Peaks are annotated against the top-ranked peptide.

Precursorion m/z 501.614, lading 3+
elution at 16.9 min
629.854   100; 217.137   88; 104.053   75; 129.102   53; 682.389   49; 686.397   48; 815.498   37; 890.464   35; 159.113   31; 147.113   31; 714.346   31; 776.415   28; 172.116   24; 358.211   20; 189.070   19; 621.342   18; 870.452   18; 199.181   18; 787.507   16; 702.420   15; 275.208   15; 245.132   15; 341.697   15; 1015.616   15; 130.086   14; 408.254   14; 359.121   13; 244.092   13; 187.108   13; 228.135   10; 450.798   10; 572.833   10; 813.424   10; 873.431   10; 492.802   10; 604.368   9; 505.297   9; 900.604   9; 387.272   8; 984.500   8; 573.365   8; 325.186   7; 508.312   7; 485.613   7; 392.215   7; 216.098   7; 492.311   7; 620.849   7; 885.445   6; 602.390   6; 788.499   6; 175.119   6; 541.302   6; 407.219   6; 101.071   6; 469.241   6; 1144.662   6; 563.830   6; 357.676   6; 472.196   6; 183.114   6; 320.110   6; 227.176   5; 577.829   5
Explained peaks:
* 147.113 = y(1) +K
* 275.208 = y(2) +K
* 602.390 = y(5) +EVV
* 787.507 = y(7) +GK
* 450.798 = y(8)++ +L
* 1015.616 = y(9) +D
* 508.312 = y(9)++
* 1144.662 = y(10) +E
* 572.833 = y(10)++
* 629.854 = y(11)++ +N
* 686.397 = y(12)++ +I
* 245.132 = b(2) +MI
* 129.102 = y(1)-H2O
* 130.086 = y(1)-NH3
* 563.830 = y(10)-H2O++
* 620.849 = y(11)-H2O++
* 621.342 = y(11)-NH3++
* 217.137 = a(2)
* 216.098 = internal NE-CO
* 228.135 = internal IN
* 244.092 = internal NE
* 359.121 = internal NED
* 104.053 = imm. M
Peptide: MINEDLGKEVVKK (confident, 99%)
Elemental formula: C65H115N17O21S
Intensity explained: 51%
Protein match: RNA-binding protein (Celly_0263, F0RH60)
Location: 82-94
Protein's organism: Cellulophaga lytica
Neutral mass: 1501.820 Da
Residues whose order the peaks leave open: G7-K8, E9-V11
Looks chimeric with: MGMPVQPNK [z=2] - b(2) 189.070, b(3) 320.110, y(3) 358.211, y(6) 682.389, y(8) 870.452

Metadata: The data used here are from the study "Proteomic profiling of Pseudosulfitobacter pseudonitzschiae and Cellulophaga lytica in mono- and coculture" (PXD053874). The study's record names Cellulophaga lytica and Pseudosulfitobacter pseudonitzschiae. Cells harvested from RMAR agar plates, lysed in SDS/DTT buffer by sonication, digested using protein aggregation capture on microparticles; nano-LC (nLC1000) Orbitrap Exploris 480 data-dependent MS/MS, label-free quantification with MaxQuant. Experimental condition: material: cells from agar colonies; medium: RMAR agar (1.2% agar). Digestion of the proteins employed trypsin. Fragmentation by HCD; spectra measured on Orbitrap Exploris 480.